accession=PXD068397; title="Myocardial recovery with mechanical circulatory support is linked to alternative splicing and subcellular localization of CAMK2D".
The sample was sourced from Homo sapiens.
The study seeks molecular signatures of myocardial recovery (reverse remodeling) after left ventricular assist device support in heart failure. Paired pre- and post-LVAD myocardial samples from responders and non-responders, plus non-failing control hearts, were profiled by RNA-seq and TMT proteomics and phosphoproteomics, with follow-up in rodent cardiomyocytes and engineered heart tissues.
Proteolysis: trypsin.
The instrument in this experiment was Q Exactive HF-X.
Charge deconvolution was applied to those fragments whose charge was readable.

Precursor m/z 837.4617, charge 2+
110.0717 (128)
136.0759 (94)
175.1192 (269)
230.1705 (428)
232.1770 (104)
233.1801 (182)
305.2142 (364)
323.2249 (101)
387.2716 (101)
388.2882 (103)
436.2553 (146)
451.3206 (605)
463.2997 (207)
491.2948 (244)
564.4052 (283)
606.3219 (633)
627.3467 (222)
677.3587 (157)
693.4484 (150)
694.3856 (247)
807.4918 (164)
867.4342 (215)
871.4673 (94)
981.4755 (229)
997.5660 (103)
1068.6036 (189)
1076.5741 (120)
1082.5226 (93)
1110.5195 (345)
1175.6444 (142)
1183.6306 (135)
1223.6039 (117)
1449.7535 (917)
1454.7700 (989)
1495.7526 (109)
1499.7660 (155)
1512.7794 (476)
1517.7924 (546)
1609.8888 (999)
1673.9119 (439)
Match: (+304.21)-WDAW(+3.99)NELK(+304.21)
Estimated probability: 0.90
Monoisotopic mass: 1672.9070 Da | Error: +1.1 ppm | Matched intensity: 41% | Protein: Acyl-CoA-binding protein (DBI, P07108) | Organism: Homo sapiens
Peak assignments:
  606.3219 b(2)
  451.3206 y(1)
  1673.9119 precursor
  305.2142 cleaved tag
  1110.5195 b(6)
  564.4052 y(2)
  491.2948 b(1)
  981.4755 b(5)
  867.4342 b(4)
  463.2997 a(1)
  1068.6036 y(6)
  807.4918 y(4)
  677.3587 b(3)
  693.4484 y(3)
  1183.6306 y(7)
  1223.6039 b(7)
  997.5660 y(5)
  1082.5226 a(6)